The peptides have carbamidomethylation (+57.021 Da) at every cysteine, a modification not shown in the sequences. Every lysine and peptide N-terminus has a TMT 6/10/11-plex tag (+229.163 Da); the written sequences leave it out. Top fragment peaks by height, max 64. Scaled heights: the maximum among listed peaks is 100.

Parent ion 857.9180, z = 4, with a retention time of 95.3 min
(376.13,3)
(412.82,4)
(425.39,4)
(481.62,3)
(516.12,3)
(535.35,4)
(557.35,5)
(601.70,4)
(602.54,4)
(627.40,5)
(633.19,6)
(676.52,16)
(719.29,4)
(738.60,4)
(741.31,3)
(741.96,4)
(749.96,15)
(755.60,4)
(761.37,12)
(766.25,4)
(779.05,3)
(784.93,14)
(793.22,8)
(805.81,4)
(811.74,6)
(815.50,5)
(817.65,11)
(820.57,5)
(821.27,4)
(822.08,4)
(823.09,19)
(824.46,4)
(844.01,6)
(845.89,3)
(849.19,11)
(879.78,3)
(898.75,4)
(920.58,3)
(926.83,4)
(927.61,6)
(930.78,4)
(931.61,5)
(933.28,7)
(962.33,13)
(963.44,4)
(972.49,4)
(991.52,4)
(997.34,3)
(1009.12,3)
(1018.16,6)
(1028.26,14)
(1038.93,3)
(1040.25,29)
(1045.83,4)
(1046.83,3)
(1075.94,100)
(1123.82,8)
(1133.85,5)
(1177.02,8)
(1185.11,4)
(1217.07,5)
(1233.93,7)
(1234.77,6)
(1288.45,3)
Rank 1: SQASM[+15.9949]VINS[+79.9663]DTDDEEEVSAALTLAHLK, 50% or SQASM[+15.9949]VINSDT[+79.9663]DDEEEVSAALTLAHLK, 40%
These differ only in where the modification sits.
Protein match: Mediator of DNA damage checkpoint protein 1 (MDC1, Q14676); Residues: 394-420; Organism: Homo sapiens
What each peak is (best match): 823.09 (y20+++), 749.96 (b5), 784.93 (y19+++), 962.33 (b7), 849.19 (b6), 793.22 (y5-NH3), 1177.02 (y19++), 1233.93 (y20++), 963.44 (b7 13C), 805.81 (y13++), 1185.11 (y20-H3PO4++), 516.12 (b3), 376.13 (y1)

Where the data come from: Derived from Homo sapiens. Sample conditions: strain: HEK293T; material: cells; extract: phosphopeptide enrichment (Fe-NTA); fraction: 6. Digestion was done with trypsin. Note that the data were acquired on Orbitrap Fusion Lumos with CID fragmentation. Fragment tolerance: 0.5 m/z.